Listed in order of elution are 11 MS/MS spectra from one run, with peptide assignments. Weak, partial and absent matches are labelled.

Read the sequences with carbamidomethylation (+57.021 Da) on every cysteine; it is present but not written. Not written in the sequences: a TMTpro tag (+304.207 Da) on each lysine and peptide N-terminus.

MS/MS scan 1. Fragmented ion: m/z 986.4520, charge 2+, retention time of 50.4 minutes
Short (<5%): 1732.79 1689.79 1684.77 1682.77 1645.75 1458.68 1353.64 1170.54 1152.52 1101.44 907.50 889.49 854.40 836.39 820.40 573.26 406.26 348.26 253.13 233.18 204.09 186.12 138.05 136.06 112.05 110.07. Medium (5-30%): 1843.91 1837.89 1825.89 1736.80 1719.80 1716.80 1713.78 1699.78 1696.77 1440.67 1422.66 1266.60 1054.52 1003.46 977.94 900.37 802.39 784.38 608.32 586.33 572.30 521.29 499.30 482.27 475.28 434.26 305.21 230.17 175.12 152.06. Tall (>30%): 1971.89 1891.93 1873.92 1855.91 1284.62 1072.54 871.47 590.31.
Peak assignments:
175.12	y(1) +R
499.30	y(5)
586.33	y(6) +S
871.47	y(9) +PST
434.26	b(1) +E
521.29	b(2) +S
608.32	b(3) +S
820.40	b(5) +PN[+0.9840]
1101.44	b(7) +S[+79.9663]N
482.27	y(5)-NH3
1054.52	y(11)-H3PO4
1266.60	y(13)-H3PO4
1353.64	y(14)-H3PO4
1440.67	y(15)-H3PO4
590.31	b(3)-H2O
802.39	b(5)-H2O
1003.46	b(7)-H3PO4
406.26	a(1)
977.94	p-NH3++
1971.89	p
305.21	cleaved tag
Assignment: ESSPN[+0.9840]S[+79.9663]NPSTSPGGIR
Confidence: 0.90
PTMs: deamidation on N5 and phosphorylation on S6; Calculated mass: 1970.8907 Da; Intensity explained: 31%; Protein match: Protein kinase AMP-activated non-catalytic subunit gamma 2 (Prkag2, A0A140UHX4); Organism: Rattus norvegicus; Observed mass: 1970.889 Da

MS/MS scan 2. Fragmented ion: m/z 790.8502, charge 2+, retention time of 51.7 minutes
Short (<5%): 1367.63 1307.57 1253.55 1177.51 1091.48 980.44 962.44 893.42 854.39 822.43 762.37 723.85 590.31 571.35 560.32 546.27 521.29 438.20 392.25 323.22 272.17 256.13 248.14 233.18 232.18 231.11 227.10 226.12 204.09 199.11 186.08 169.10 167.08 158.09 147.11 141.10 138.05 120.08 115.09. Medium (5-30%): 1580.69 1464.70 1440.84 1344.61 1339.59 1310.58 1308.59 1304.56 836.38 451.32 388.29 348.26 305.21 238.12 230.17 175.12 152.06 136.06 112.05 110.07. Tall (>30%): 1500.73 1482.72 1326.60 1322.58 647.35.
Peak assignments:
175.12	y(1) +R
560.32	y(6)
647.35	y(7) +S
762.37	y(8) +D
893.42	y(9) +M
392.25	b(1) +S
521.29	b(2) +E
158.09	y(1)-NH3
962.44	y(10)-H3PO4
1091.48	y(11)-H3PO4
590.31	b(3)-H3PO4
836.38	b(5)-H3PO4
980.44	b(7)-H3PO4
1580.69	p
305.21	cleaved tag
Assignment: SES[+79.9663]MDSGAGSIR
Confidence: 0.99
PTMs: phosphorylation on S3; Calculated mass: 1579.6874 Da; Intensity explained: 20%; Observed mass: 1579.686 Da; Specificity: one end was not made by the enzyme

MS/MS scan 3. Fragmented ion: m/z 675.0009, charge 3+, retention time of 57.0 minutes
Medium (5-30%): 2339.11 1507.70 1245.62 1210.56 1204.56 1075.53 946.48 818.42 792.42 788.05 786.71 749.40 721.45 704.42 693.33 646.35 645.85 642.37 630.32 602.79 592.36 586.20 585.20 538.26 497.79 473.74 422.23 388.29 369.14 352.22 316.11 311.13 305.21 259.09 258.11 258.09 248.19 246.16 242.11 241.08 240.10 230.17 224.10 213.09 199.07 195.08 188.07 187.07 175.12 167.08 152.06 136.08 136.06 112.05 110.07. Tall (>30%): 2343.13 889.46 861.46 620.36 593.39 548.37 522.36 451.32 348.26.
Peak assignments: none
Assignment: unknown
Observed mass: 2021.981 Da

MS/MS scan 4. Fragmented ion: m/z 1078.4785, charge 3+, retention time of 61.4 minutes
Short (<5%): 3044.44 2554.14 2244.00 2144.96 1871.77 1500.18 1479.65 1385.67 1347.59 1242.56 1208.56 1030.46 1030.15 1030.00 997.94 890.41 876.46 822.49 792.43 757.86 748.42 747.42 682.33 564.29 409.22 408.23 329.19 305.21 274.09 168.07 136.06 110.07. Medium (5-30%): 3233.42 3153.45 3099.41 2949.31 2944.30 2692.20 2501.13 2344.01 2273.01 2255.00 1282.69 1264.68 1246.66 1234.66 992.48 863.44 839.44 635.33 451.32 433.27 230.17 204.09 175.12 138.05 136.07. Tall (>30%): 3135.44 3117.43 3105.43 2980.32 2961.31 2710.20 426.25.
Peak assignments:
175.12	y(1) +R
329.19	y(3) +PG
426.25	y(4) +P
890.41	y(8)
433.27	b(1) +Q
635.33	b(3) +SD
748.42	b(4) +L
863.44	b(5) +D
992.48	b(6) +E
1208.56	b(8) +SE
1871.77	b(14)
2344.01	b(19)
2554.14	b(21) +PL
408.23	y(4)-H2O
409.22	y(4)-NH3
792.43	y(8)-H3PO4
1264.68	y(13)-H3PO4
2273.01	y(22)-H3PO4
2501.13	y(24)-H3PO4
2710.20	b(23)-H3PO4
2961.31	b(26)-H3PO4
3233.42	p
305.21	cleaved tag
Assignment: QSDLDESESCTAEDGATSRPLSS[+79.9663]PPGR
Confidence: 0.85
PTMs: phosphorylation on S23; Calculated mass: 3232.4152 Da; Intensity explained: 41%; Protein match: Adhesion G protein-coupled receptor L1 (Adgrl1, O88917); Organism: Rattus norvegicus; Observed mass: 3232.414 Da; Specificity: one end was not made by the enzyme

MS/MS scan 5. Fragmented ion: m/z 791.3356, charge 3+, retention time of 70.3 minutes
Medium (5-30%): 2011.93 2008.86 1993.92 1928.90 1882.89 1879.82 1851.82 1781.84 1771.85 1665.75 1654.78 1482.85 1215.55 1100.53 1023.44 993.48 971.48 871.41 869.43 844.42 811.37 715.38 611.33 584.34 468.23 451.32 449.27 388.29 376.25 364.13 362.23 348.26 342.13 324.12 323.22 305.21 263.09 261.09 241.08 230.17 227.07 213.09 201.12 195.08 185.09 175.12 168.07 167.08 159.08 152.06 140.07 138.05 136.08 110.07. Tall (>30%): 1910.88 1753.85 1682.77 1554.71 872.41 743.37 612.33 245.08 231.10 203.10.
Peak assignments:
263.09	y(2) +ED
364.13	y(3) +T
362.23	b(1) +G
449.27	b(2) +S
612.33	b(3) +Y
743.37	b(4) +M
872.41	b(5) +E
971.48	b(6) +V
1100.53	b(7) +E
1215.55	b(8) +D
1879.82	b(13)
2008.86	b(14) +E
245.08	y(2)-H2O
1554.71	b(11)-H3PO4
1682.77	b(12)-H3PO4
1781.84	b(13)-H3PO4
1910.88	b(14)-H3PO4
2011.93	b(15)-H3PO4
584.34	a(3)
715.38	a(4)
844.42	a(5)
1851.82	a(13)
203.10	int. ET-CO
213.09	int. ET-H2O
231.10	int. ET
261.09	int. ME
136.08	imm(Y)
305.21	cleaved tag
Assignment: GSYMEVEDNRS[+79.9663]QVETED
Confidence: 0.99
PTMs: phosphorylation on S11; Calculated mass: 2370.9848 Da; Intensity explained: 65%; Protein match: Aquaporin-4 (Aqp4, P47863); Organism: Rattus norvegicus; Observed mass: 2370.985 Da; Specificity: one end was not made by the enzyme

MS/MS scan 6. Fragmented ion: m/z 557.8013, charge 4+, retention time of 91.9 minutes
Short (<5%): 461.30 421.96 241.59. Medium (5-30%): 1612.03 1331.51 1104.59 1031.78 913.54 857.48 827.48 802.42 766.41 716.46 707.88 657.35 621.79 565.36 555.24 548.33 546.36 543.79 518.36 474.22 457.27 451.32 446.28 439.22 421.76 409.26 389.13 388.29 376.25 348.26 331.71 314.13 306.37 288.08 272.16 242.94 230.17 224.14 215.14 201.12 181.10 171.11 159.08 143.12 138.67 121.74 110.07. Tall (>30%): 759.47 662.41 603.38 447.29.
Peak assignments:
451.32	y(1) +K
565.36	y(2) +N
662.41	y(3) +P
331.71	y(3)++
759.47	y(4) +P
376.25	b(1) +A
447.29	b(2) +A
546.36	b(3) +V
603.38	b(4) +G
716.46	b(5) +L
1104.59	b(9)
548.33	y(2)-NH3
421.76	y(5)-H3PO4++
913.54	y(6)-H3PO4
457.27	y(6)-H3PO4++
657.35	y(10)-H3PO4++
707.88	y(11)-H3PO4++
348.26	a(1)
518.36	a(3)
143.12	int. AV-CO
159.08	int. TG
171.11	int. AV
215.14	int. LT
272.16	int. GLT
288.08	int. GN[+0.9840]D
389.13	int. TGN[+0.9840]D
Assignment: AAVGLTGN[+0.9840]DIAT[+79.9663]PPNK
Confidence: 0.90
PTMs: deamidation on N8 and phosphorylation on T12; Calculated mass: 2227.1747 Da; Intensity explained: 77%; Protein match: Microtubule-associated protein 4 (Map4, Q5M7W5); Organism: Rattus norvegicus; Observed mass: 2227.176 Da

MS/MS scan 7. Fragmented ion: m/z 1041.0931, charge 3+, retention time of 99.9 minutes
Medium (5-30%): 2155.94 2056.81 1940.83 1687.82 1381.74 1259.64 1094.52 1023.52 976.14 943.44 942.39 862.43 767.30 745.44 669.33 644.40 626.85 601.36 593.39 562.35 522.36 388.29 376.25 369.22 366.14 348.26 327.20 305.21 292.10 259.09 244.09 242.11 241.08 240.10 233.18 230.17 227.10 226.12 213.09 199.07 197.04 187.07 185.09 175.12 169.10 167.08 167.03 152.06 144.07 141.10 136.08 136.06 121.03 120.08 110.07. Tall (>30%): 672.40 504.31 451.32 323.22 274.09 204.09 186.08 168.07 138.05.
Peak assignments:
175.12	y(1) +R
862.43	y(8)
376.25	b(1) +A
504.31	b(2) +Q
601.36	b(3) +P
672.40	b(4) +A
1094.52	y(10)-H3PO4
348.26	a(1)
644.40	a(4)
136.08	imm(Y)
305.21	cleaved tag
Assignment: AQPAPPELNS[+79.9663]ES[+79.9663]EDYS[+79.9663]PSSSETVR
Confidence: 0.50
Observed mass: 3120.257 Da

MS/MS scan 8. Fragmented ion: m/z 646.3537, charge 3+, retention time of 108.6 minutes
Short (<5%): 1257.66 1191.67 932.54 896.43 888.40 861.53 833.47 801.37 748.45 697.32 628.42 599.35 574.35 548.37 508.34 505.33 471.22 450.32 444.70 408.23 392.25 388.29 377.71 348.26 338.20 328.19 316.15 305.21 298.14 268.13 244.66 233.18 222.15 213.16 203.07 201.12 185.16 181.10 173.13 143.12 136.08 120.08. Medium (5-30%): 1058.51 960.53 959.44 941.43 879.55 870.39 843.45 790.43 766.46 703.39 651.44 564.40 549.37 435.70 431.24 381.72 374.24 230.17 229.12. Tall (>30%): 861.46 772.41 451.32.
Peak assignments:
451.32	y(1) +K
564.40	y(2) +I
651.44	y(3) +S
766.46	y(4) +D
879.55	y(5) +L
392.25	b(1) +S
505.33	b(2) +L
801.37	b(4) +S[+79.9663]E
888.40	b(5) +S
959.44	b(6) +A
1058.51	b(7) +V
748.45	y(4)-H2O
861.53	y(5)-H2O
574.35	b(3)-H3PO4
703.39	b(4)-H3PO4
790.43	b(5)-H3PO4
870.39	b(5)-H2O
861.46	b(6)-H3PO4
941.43	b(6)-H2O
960.53	b(7)-H3PO4
173.13	int. SI-CO
185.16	int. VL-CO
201.12	int. SI
203.07	int. DS
213.16	int. VL
229.12	int. LD
298.14	int. LDS-H2O
316.15	int. LDS
328.19	int. VLD
305.21	cleaved tag
Assignment: SLS[+79.9663]ESAVLDSIK
Confidence: 0.99
PTMs: phosphorylation on S3; Calculated mass: 1936.0415 Da; Intensity explained: 64%; Protein match: Dedicator of cyto-kinesis 3 (Dock3, F1M4N6); Organism: Rattus norvegicus; Observed mass: 1936.039 Da; Specificity: one end was not made by the enzyme

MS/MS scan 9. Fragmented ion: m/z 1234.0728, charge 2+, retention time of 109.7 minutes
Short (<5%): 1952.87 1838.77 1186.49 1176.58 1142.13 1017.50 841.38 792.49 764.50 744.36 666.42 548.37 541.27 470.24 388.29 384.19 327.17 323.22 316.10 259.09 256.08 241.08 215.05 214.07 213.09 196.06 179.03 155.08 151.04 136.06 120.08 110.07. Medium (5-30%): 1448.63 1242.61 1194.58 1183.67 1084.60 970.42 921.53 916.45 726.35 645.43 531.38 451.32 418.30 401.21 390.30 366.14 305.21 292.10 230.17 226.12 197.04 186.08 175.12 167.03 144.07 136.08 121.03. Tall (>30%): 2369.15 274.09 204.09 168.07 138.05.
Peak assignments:
175.12	y(1) +R
401.21	y(3) +PE
418.30	b(1) +I
531.38	b(2) +I
645.43	b(3) +N
792.49	b(4) +F
921.53	b(5) +E
1084.60	b(6) +Y
1183.67	b(7) +V
384.19	y(3)-NH3
470.24	y(4)-H3PO4
541.27	y(5)-H3PO4
726.35	y(7)-H3PO4
841.38	y(8)-H3PO4
970.42	y(9)-H3PO4
1186.49	y(11)-H3PO4
1448.63	y(13)-H3PO4
1838.77	y(16)-H3PO4
390.30	a(1)
764.50	a(4)
120.08	imm(F)
136.08	imm(Y)
305.21	cleaved tag
Assignment: IINFEYVTDEDNAAS[+79.9663]PER
Confidence: 0.99
PTMs: phosphorylation on S15; Calculated mass: 2466.1277 Da; Intensity explained: 28%; Protein match: Voltage-gated inwardly rectifying potassium channel KCNH7 (Kcnh7, O54852); Organism: Rattus norvegicus; Observed mass: 2466.131 Da; Specificity: one end was not made by the enzyme

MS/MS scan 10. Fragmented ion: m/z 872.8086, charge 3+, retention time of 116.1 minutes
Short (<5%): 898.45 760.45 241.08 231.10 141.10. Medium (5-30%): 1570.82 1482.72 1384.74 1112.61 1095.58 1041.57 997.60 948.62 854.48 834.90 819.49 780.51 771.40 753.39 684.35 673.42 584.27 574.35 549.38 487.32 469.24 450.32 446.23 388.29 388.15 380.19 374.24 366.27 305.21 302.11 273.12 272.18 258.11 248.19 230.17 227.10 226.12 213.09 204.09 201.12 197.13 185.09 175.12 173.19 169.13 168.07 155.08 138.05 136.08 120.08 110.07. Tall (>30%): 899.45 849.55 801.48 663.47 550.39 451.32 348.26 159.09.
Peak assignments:
451.32	y(1) +K
550.39	y(2) +V
663.47	y(3) +L
849.55	y(4) +W
948.62	y(5) +V
771.40	b(4)
899.45	b(5) +Q
1095.58	b(7) +PV
1482.72	b(11)
487.32	b(2)-H3PO4
574.35	b(3)-H3PO4
673.42	b(4)-H3PO4
753.39	b(4)-H2O
801.48	b(5)-H3PO4
997.60	b(7)-H3PO4
1384.74	b(11)-H3PO4
1570.82	b(12)-H3PO4
169.13	int. PV-CO
197.13	int. PV
201.12	int. LS
226.12	int. QP
273.12	int. SNA
302.11	int. DW
388.15	int. SNAD
469.24	int. PVSNA
584.27	int. PVSNAD
159.09	imm(W)
305.21	cleaved tag
Assignment: S[+79.9663]LSVQPVSNADWVWLVK
Confidence: 0.90
Other contenders: SLS[+79.9663]VQPVSNADWVWLVK, 0.10
PTMs: phosphorylation on S1; Calculated mass: 2615.4010 Da; Intensity explained: 66%; Observed mass: 2615.404 Da; Specificity: one end was not made by the enzyme

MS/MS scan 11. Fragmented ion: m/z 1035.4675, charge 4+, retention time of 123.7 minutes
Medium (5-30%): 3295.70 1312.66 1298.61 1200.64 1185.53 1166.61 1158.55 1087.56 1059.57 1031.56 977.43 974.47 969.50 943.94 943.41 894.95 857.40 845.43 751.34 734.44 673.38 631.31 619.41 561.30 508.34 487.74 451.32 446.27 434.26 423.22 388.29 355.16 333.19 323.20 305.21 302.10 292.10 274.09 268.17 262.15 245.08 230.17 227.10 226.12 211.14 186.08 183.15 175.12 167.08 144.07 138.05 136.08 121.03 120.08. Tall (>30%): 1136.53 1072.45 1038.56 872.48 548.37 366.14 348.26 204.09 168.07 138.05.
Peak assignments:
175.12	y(1) +R
262.15	y(2) +S
333.19	y(3) +A
446.27	y(4) +L
561.30	y(5) +D
872.48	y(8) +PTL
1136.53	y(10) +PS[+79.9663]
434.26	b(1) +E
943.41	b(6)
1072.45	b(7) +E
1185.53	b(8) +L
1298.61	b(9) +L
1038.56	y(10)-H3PO4
1166.61	y(12)-H3PO4
943.94	y(19)-H3PO4++
673.38	b(4)-H3PO4
845.43	b(6)-H3PO4
974.47	b(7)-H3PO4
1087.56	b(8)-H3PO4
1200.64	b(9)-H3PO4
226.12	int. GAP
268.17	int. PLG
302.10	int. GDE
355.16	int. EPQ
631.31	int. PLGYAE
136.08	imm(Y)
305.21	cleaved tag
Assignment: EGS[+79.9663]LGDELLPLGYAEPEPQEGAS[+79.9663]AGAPS[+79.9663]PTLDLASR
Confidence: 0.85
PTMs: phosphorylation on S3, phosphorylation on S23 and phosphorylation on S28; Calculated mass: 4137.8435 Da; Intensity explained: 41%; Protein match: Potassium channel tetramerization domain containing 12 (Kctd12, A0A8I5Y7I2); Organism: Rattus norvegicus; Observed mass: 4137.841 Da

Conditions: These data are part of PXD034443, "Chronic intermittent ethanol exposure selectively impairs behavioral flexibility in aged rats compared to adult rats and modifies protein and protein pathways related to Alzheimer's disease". The sample was taken from Rattus norvegicus. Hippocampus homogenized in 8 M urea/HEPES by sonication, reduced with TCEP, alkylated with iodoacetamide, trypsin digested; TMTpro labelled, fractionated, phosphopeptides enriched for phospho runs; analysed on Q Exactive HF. Experimental condition: material: hippocampus; time: aged (70 weeks old at start); extract: phosphopeptide enrichment; tmt mix: ethanol gavage and water gavage rats; fraction: 11. The proteins underwent trypsin digestion. Note that the instrument was Q Exactive HF.